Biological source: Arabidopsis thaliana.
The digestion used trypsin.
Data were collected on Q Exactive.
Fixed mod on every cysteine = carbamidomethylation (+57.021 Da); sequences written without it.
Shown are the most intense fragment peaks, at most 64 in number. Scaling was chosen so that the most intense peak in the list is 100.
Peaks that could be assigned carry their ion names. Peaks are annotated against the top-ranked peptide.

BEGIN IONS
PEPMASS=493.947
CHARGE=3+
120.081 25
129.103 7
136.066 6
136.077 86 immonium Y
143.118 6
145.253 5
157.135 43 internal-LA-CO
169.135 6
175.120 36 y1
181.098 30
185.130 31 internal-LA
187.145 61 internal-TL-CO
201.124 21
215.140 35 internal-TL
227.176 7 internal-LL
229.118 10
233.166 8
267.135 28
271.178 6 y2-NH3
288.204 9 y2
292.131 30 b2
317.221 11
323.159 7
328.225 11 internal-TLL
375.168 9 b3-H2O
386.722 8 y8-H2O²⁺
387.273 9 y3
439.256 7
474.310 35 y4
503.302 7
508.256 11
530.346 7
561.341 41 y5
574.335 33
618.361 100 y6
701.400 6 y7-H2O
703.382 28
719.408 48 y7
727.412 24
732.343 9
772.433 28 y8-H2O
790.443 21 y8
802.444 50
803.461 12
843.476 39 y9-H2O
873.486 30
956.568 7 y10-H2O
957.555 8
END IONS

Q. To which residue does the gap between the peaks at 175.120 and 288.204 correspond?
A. Difference 113.084, in line with leucine or isoleucine (L/I) (residue mass 113.084).

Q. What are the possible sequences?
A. YQTLLAATGSSVIR
Chance of being right: 99%
Competing matches: none

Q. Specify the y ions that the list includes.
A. y1, y2, y3, y4, y5, y6, y7 and y8.

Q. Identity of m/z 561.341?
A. At m/z 561.341: y5, corresponding to the last 5 residues (SSVIR), charge 1+.

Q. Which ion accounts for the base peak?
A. That's y6 at m/z 618.361, in other words the last 6 residues (GSSVIR), charge 1+.